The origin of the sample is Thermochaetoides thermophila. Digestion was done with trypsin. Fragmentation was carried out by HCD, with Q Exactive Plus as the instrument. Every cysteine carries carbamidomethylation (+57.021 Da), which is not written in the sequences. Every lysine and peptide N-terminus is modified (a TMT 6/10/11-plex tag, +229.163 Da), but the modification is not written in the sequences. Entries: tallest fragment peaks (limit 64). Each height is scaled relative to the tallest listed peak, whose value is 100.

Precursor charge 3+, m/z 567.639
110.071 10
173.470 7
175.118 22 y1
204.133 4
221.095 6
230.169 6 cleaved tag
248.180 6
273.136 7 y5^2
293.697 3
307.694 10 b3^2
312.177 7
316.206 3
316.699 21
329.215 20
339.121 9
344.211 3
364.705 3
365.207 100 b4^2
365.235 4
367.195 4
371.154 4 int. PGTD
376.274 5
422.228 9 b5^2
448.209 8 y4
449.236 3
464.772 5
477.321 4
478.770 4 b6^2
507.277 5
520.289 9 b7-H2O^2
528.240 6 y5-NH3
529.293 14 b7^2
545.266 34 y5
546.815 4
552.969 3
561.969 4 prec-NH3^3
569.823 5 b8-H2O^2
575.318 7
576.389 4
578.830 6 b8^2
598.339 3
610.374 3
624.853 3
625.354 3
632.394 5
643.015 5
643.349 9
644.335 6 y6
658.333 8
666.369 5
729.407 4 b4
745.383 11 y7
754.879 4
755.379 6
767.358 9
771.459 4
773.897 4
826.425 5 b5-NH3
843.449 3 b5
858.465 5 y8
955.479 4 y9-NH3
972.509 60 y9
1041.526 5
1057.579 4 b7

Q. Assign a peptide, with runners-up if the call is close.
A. RVEN(deam)NITVPGTDR, very strong

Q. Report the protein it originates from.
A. P-type Na(+) transporter (CTHT_0030720, G0S451, Chaetomium thermophilum), residues 181 to 193.

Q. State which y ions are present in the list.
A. y1, y4, y5, y6, y7, y8 and y9.

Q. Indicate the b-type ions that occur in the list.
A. b3, b4, b5, b6, b7 and b8.

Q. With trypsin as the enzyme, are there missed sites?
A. Uncut after R1; total 1.